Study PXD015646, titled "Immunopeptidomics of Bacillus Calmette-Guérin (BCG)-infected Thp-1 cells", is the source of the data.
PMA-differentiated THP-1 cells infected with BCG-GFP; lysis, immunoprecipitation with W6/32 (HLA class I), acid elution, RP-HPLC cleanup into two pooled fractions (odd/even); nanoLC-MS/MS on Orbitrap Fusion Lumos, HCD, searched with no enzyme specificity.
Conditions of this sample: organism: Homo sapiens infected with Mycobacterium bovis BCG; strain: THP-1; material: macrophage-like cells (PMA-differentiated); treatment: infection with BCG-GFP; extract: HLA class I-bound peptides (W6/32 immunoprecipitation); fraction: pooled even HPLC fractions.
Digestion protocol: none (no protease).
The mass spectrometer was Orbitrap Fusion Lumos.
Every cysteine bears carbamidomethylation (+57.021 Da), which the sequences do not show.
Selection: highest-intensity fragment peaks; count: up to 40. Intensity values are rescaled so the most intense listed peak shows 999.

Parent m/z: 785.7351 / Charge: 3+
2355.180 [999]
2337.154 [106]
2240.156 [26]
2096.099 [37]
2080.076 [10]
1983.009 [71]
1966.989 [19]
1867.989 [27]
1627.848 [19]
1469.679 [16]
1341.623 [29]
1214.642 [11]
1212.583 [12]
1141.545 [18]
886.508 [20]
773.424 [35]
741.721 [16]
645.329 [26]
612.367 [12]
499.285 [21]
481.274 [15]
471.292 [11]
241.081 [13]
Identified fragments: 645.329 -> y5, 773.424 -> y6 +K, 886.508 -> y7 +L, 1214.642 -> y10 +AEQ, 1627.848 -> y13 +RQE, 1141.545 -> b9, 1212.583 -> b10 +A, 1341.623 -> b11 +E, 1469.679 -> b12 +Q, 1966.989 -> y16-NH3, 2080.076 -> y17-NH3, 241.081 -> b2-H2O, 2355.180 -> precursor
Hits: {"(+42.01)-SELDQLRQEAEQLKNQIRD": "highly likely, 90%"}
Modified residues: acetylation on the N-terminus | Formula: C97H163N31O37 | Theoretical neutral mass: 2354.1826 Da | Error: +0.4 ppm | Matched intensity: 78% | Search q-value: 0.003 | Source protein: Guanine nucleotide-binding protein G(I)/G(S)/G(T) subunit beta-1 (GNB1, P62873) | Measured neutral mass: 2354.183 Da | Residues the ladder does not order: S1-L6, R7-E9, N15-D19